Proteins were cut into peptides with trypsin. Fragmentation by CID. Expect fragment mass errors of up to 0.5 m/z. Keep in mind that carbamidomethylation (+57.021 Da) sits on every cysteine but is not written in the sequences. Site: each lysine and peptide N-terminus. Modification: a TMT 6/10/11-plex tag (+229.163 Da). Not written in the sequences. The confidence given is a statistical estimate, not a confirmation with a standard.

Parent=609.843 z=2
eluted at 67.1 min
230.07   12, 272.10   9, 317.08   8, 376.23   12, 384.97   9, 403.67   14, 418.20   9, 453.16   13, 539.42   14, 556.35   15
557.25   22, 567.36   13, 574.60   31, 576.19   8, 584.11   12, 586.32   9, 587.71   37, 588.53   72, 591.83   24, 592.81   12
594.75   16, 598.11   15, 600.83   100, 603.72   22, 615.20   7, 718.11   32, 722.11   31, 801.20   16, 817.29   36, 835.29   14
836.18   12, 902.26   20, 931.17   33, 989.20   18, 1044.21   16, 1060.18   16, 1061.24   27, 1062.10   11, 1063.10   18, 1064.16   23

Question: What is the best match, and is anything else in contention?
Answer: STWNVNLR (prob. 0.99)

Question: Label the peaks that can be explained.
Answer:
b1 317.08
y3-NH3 384.97
b2 418.20
a3 576.19
y5-NH3 598.11
parent-H2O²⁺ 600.83
y5 615.20
b4 718.11
y6 801.20
b5 817.29
y7 902.26
b6 931.17
b7 1044.21

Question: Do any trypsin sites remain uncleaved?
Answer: No missed sites.

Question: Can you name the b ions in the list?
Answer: b1, b2, b4, b5, b6 and b7.

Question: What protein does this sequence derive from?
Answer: Double zinc ribbon and ankyrin repeat-containing protein 1 (Dzank1, Q8C008), residues 148 to 155.

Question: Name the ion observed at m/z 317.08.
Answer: It is b1 at m/z 317.08: the first residue (S), charge 1+.